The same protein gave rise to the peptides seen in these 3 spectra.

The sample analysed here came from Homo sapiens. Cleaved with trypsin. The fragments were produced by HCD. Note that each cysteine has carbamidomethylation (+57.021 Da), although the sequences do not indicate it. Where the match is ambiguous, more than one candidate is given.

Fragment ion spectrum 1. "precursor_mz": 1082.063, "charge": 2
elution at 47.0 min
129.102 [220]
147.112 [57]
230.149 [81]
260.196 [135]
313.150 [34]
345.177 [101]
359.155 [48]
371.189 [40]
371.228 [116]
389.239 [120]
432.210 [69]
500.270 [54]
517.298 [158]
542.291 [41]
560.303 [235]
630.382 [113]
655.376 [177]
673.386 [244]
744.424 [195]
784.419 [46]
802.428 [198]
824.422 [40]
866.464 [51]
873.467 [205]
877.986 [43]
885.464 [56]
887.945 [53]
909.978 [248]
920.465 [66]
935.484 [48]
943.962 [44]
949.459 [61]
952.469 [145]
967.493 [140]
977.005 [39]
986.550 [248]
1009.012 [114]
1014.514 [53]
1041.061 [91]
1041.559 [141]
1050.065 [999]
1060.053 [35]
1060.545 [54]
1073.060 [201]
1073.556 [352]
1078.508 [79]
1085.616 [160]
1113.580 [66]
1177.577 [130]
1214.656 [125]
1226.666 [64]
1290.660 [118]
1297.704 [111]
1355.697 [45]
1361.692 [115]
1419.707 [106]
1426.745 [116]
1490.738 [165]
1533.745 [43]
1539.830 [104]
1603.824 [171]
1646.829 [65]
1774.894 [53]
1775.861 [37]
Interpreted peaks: precursor-CH4SO++ 1050.065; precursor-NH3++ 1073.556; y(8) 986.550; y(15)++ 909.978; b(6) 673.386; b(5) 560.303; y(1)-H2O 129.102; y(7) 873.467; precursor-H2O++ 1073.060; b(7) 802.428; y(6) 744.424; b(6)-H2O 655.376; y(13) 1603.824; y(12) 1490.738; y(9) 1085.616; y(4) 517.298; b(16)++ 952.469; y(16)++ 967.493; y(2) 260.196; b(10) 1177.577; y(10) 1214.656; y(3) 389.239; b(11) 1290.660; y(3)-H2O 371.228; y(12)-CH4SO 1426.745; y(11) 1361.692; b(17)++ 1009.012; y(5) 630.382; y(11)-CH4SO 1297.704; b(12) 1419.707; y(13)-CH4SO 1539.830; b(3) 345.177; b(2) 230.149; b(9) 1078.508; b(4) 432.210; b(10)-CH4SO 1113.580; b(14) 1646.829; b(11)-CH4SO 1226.666; b(8) 949.459; y(1) 147.112; b(8)-CH4SO 885.464; y(4)-NH3 500.270; b(15) 1774.894; b(9)-CH4SO 1014.514; b(15)++ 887.945; y(14)++ 866.464; b(7)-H2O 784.419; b(12)-CH4SO 1355.697; b(16)-NH3++ 943.962; b(13) 1533.745; b(5)-H2O 542.291
First choice: TKDSKLEM(ox)EVLENLQELK
Est. probability: 99%
Close rivals: none found

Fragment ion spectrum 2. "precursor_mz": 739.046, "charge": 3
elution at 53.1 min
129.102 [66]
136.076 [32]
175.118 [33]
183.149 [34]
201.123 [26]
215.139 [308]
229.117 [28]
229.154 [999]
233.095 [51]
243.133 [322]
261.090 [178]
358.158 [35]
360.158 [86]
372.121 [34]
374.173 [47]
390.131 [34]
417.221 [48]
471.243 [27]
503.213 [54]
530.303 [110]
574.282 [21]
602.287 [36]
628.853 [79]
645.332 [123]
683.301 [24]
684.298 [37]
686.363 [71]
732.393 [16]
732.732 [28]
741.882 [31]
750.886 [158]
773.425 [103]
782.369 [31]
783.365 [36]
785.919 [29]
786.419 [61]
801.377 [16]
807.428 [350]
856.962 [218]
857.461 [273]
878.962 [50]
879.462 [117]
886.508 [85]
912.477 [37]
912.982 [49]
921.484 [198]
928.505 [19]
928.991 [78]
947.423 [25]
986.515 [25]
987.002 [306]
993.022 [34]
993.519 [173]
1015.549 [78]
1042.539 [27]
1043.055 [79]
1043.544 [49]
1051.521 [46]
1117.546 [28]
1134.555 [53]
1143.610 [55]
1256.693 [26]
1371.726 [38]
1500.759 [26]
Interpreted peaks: y(13)++ 807.428; b(2) 243.133; a(2) 215.139; y(16)++ 987.002; y(14)++ isotope 857.461; y(14)++ 856.962; y(15)++ 921.484; int(EM) 261.090; y(12)++ 750.886; y(5) 645.332; y(4) 530.303; y(6) 773.425; int(MEV) 360.158; y(7) 886.508; y(10)++ 628.853; y(8) 1015.549; y(11)++ 686.363; y(9) 1143.610; b(4) 503.213; int(EM-CO) 233.095; y(15)-H2O++ isotope 912.982; y(3) 417.221; b(3) 374.173; y(17)++ 1051.521; y(11) 1371.726; y(15)-H2O++ 912.477; b(5) 602.287; int(LEN(deam)) 358.158; int(EME) 390.131; int(EME-H2O) 372.121; y(1) 175.118; y(12)-H2O++ 741.882; int(EV) 229.117; int(EVLE) 471.243; y(10) 1256.693; int(EV-CO) 201.123; y(12) 1500.759
First choice: LEMEVLEN(deam)LQELKDLNQR
Est. probability: 99%
Close rivals: none found

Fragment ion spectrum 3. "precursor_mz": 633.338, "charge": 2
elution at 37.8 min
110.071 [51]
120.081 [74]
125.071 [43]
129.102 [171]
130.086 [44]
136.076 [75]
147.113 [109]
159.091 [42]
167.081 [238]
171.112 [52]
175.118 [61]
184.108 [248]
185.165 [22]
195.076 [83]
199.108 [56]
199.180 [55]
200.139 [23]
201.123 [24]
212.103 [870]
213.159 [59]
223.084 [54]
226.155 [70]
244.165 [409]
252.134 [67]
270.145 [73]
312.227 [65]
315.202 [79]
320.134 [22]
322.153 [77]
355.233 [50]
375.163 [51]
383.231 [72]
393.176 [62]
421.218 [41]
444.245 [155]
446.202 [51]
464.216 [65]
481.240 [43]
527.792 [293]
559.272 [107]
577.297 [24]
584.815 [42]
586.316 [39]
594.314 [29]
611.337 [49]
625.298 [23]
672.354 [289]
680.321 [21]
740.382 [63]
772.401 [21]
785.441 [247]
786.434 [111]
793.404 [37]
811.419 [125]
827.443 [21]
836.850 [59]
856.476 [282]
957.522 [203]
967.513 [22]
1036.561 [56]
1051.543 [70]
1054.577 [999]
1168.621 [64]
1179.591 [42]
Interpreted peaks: y(10) 1054.577; b(2) 212.103; y(2) 244.165; y(10)++ 527.792; y(6) 672.354; y(8) 856.476; a(2) 184.108; y(7) 785.441; y(9) 957.522; y(1)-H2O 129.102; y(4) 444.245; y(1) 147.113; y(5) 559.272; b(2)-NH3 195.076; y(3) 315.202; int(PTA) 270.145; int(PTAI) 383.231; y(2)-H2O 226.155; int(PTA-H2O) 252.134; b(5)-NH3 464.216; y(11) 1168.621; b(4)-NH3 393.176; int(PT) 199.108; y(10)-H2O 1036.561; int(PT-CO) 171.112; int(PTAILD) 611.337; y(1)-NH3 130.086; b(5) 481.240; y(11)++ 584.815; b(6)-NH3 577.297
First choice: PNPTAILDEAPK
Est. probability: 99%
Close rivals: none found

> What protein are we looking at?
Splicing factor YJU2 (YJU2, Q9BW85).

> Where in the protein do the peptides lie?
TKDSKLEMEVLENLQELK (141-158), LEMEVLENLQELKDLNQR (146-163), PNPTAILDEAPK (228-239).

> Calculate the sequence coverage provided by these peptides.
Covered: 35 of 323 residues = 11%.